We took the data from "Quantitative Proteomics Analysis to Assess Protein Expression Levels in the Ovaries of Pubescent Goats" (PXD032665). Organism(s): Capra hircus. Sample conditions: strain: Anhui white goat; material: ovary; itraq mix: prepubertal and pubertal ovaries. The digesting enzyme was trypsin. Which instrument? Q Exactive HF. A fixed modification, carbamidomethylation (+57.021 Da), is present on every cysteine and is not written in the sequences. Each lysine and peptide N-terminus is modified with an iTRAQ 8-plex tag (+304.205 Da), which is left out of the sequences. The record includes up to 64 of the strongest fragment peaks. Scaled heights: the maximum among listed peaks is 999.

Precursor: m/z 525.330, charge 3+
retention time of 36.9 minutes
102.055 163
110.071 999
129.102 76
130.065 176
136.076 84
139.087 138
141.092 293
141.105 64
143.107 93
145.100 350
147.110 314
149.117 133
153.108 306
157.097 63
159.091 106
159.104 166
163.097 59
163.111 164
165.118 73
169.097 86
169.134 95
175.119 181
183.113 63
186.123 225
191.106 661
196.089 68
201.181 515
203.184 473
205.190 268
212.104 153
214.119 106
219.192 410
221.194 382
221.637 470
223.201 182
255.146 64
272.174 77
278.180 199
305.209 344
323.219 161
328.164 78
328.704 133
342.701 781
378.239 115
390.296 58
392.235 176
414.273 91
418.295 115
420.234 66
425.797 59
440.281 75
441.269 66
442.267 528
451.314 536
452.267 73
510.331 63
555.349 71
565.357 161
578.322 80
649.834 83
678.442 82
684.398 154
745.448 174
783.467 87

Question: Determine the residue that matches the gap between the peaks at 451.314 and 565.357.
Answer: The gap is 114.043, which matches asparagine (N), residue mass 114.043.

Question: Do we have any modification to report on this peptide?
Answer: No modification to report.

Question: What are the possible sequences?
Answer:
* HIEVLINK (confidence 0.99)

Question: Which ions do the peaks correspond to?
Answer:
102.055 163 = immonium E
110.071 999 = immonium H
129.102 76 = ?
130.065 176 = ?
136.076 84 = ?
139.087 138 = ?
141.092 293 = ?
141.105 64 = ?
143.107 93 = ?
145.100 350 = ?
147.110 314 = ?
149.117 133 = ?
153.108 306 = ?
157.097 63 = ?
159.091 106 = ?
159.104 166 = ?
163.097 59 = ?
163.111 164 = ?
165.118 73 = ?
169.097 86 = ?
169.134 95 = ?
175.119 181 = ?
183.113 63 = ?
186.123 225 = ?
191.106 661 = ?
196.089 68 = ?
201.181 515 = ?
203.184 473 = ?
205.190 268 = ?
212.104 153 = ?
214.119 106 = ?
219.192 410 = ?
221.194 382 = ?
221.637 470 = b1++
223.201 182 = ?
255.146 64 = ?
272.174 77 = ?
278.180 199 = b2++
305.209 344 = intact tag
323.219 161 = ?
328.164 78 = ?
328.704 133 = ?
342.701 781 = b3++
378.239 115 = ?
390.296 58 = ?
392.235 176 = b4++
414.273 91 = a1+
418.295 115 = ?
420.234 66 = ?
425.797 59 = ?
440.281 75 = ?
441.269 66 = ?
442.267 528 = b1+
451.314 536 = y1+
452.267 73 = ?
510.331 63 = y6++
555.349 71 = b2+
565.357 161 = y2+
578.322 80 = ?
649.834 83 = ?
678.442 82 = y3+
684.398 154 = b3+
745.448 174 = ?
783.467 87 = b4+

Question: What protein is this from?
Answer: Sterol carrier protein 2 (SCP2, A0A452DRP4), residues 142 to 149 (shared; other genes: 2).